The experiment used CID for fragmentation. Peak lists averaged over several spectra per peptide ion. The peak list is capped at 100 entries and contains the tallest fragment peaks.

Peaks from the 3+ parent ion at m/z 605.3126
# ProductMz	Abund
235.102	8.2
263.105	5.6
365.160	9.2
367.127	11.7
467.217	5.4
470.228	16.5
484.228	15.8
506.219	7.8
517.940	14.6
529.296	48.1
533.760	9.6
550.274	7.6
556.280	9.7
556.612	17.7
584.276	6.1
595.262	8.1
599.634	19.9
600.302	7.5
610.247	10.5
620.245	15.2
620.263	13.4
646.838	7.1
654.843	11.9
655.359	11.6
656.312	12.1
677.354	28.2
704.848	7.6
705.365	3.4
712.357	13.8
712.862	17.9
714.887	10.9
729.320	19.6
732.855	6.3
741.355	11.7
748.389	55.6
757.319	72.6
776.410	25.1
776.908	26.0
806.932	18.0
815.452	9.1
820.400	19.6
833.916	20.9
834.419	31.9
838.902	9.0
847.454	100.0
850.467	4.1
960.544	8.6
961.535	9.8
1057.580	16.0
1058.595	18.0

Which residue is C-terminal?
That is lysine (K).

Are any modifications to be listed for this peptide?
No reportable modification.

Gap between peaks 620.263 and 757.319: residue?
The distance between the peaks is 137.056, which fits the residue mass of histidine (H), 137.059.

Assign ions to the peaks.
677.354 -> y6; 748.389 -> y7 +A; 847.454 -> y8 +V; 960.544 -> y9 +I; 1057.580 -> y10 +P; 529.296 -> y10^2+; 654.843 -> y12^2+ +NH; 712.357 -> y13^2+ +D; 776.410 -> y14^2+ +K; 517.940 -> y14^3+; 833.916 -> y15^2+ +D; 556.280 -> y15^3+; 263.105 -> b2 +FD; 506.219 -> b4 +KD; 620.263 -> b5 +N; 757.319 -> b6 +H; 484.228 -> b8^2+ +PI; 533.760 -> b9^2+ +V; 656.312 -> b12^2+ +ASS; 712.862 -> b13^2+ +L; 741.355 -> b14^2+ +G; 834.419 -> b15^2+ +W; 732.855 -> b14-17^2+; 235.102 -> a2; 729.320 -> a6; 599.634 -> prec-17^3+; 367.127 -> int DNH; 556.612 -> y15^3+ isotope; 776.908 -> y14^2+ isotope; 961.535 -> y9 isotope; 1058.595 -> y10 isotope

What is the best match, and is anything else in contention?
FDKDNHPIVASSLGWK 0.99